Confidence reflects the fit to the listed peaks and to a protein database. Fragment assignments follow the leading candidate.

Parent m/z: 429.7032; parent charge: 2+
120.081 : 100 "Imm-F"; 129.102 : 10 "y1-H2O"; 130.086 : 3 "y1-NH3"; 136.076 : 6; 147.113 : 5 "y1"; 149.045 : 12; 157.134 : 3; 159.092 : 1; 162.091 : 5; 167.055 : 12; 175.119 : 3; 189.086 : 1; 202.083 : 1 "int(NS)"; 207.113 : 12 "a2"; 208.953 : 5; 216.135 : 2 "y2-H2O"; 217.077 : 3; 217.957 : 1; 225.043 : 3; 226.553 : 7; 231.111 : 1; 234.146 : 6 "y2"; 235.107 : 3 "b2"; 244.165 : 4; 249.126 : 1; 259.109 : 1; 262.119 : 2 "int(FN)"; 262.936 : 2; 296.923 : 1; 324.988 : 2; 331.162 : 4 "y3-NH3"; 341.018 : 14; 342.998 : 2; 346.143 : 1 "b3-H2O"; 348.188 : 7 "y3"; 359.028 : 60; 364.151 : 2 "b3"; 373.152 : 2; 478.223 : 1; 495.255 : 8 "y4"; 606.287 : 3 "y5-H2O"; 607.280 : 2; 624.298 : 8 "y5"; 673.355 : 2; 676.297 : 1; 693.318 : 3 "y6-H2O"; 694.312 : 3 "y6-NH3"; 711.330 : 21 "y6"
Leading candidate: FSEFNSK (confident)
Modified residues: none
Chemical formula: C39H55N9O13
Theoretical neutral mass: 857.3919 Da
Precursor error: -0.1 ppm
Explained intensity: 56%
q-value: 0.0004
Protein: Uncharacterized protein (CBS1_06100, A0ABX5QSS1)
Observed mass: 857.392 Da

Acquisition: The material is from Fervidobacterium changbaicum. Sample details: strain: CBS-1; genome: CP026721. Digestion was done with trypsin. Measurements were performed with Orbitrap Exploris 480 as the instrument.